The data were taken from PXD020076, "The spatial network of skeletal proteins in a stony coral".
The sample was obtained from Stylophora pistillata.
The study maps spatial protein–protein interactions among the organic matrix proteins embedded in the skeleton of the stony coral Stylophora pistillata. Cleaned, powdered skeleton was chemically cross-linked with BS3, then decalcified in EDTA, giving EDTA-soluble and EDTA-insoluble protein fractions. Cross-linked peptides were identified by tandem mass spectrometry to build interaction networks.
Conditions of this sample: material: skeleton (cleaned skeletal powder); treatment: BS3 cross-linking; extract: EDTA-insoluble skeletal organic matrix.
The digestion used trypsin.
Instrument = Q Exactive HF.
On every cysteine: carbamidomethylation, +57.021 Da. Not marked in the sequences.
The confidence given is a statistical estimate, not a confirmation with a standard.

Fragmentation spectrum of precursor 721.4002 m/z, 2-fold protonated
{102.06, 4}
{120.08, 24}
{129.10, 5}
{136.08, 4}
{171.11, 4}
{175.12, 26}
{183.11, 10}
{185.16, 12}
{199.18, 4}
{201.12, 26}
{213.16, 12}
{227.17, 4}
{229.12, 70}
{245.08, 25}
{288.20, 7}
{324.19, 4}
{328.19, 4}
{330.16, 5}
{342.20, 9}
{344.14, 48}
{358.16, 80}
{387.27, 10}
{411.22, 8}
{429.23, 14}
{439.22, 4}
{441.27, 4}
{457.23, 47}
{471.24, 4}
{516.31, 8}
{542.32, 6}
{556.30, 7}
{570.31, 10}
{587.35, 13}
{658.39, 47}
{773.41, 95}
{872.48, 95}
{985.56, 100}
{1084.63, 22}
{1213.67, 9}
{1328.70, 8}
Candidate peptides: no reliable match